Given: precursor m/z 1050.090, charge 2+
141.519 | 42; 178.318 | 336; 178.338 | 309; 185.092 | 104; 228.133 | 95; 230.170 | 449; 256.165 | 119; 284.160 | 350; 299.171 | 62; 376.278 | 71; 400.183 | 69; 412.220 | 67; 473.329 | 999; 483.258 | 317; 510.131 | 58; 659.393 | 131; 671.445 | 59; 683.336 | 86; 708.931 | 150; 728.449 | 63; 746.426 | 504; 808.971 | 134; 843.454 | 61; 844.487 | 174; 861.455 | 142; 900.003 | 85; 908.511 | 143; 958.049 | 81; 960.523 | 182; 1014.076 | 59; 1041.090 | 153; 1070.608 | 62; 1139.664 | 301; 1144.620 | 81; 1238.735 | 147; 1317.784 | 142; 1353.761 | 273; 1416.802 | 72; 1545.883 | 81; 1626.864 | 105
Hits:
1) (+42.01)-AAVQAAEVK(+229.16)VDGSEPK(+229.16), 99%
Mods: acetylation on the N-terminus, a TMT 6/10/11-plex tag on K9 and a TMT 6/10/11-plex tag on K16 | Explained intensity: 84% | Cleavages seen: 12 of 15 | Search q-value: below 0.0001 | From protein: Lysine--tRNA ligase (KARS1, Q15046) | Position in protein: 2-17 | Protein's organism: Homo sapiens | Neutral mass: 2098.165 Da | Residues the ladder does not order: A1-A2, G12-E14
Annotation: y1 376.278, y2 473.329, y5 746.426, y6 861.455, y7 960.523, y8 1317.784, y8 2+ 659.393, y9 2+ 708.931, y10 1545.883, y11 2+ 808.971, y12 2+ 844.487, y13 2+ 908.511, y14 2+ 958.049, b2 185.092, b3 284.160, b4 412.220, b5 483.258, b7 683.336, b9 1139.664, b10 1238.735, b11 1353.761, b14 1626.864, y6-H2O 843.454, y13-NH3 2+ 900.003, a3 256.165, p-H2O 2+ 1041.090, internal-VQ 228.133, internal-AVQ 299.171, internal-QAAE 400.183, tag ion 230.170

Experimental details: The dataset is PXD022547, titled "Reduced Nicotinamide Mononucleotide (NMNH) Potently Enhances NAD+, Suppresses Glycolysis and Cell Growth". Source organism: Homo sapiens. Recorded for this sample: material: cultured cells. Proteins were cut into peptides with trypsin. Setup: Orbitrap Fusion Lumos, HCD.